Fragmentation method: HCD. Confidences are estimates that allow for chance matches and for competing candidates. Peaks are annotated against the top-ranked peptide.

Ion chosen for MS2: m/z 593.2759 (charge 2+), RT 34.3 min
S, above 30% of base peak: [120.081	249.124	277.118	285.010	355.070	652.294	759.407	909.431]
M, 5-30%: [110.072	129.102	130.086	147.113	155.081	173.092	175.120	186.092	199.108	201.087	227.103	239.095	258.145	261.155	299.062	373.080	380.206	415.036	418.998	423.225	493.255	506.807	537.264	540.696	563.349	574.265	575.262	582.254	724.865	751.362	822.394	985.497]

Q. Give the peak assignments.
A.
147.113,y(1) +K
423.225,y(3) +FE
537.264,y(4) +N
652.294,y(5) +N[+0.9840]
751.362,y(6) +V
822.394,y(7) +A
909.431,y(8) +S
277.118,b(2) +FE
129.102,y(1)-H2O
130.086,y(1)-NH3
258.145,y(2)-H2O
249.124,a(2)
120.081,imm(F)

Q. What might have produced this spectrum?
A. FESAVN[+0.9840]NFEK
Certainty: 95%

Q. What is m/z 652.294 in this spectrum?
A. The peak at m/z 652.294 is the ion y(5), which here means the last 5 residues (NNFEK), charge 1+.

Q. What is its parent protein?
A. Outer dynein arm-docking complex subunit 4 (ODAD4, Q96NG3), residues 453 to 462.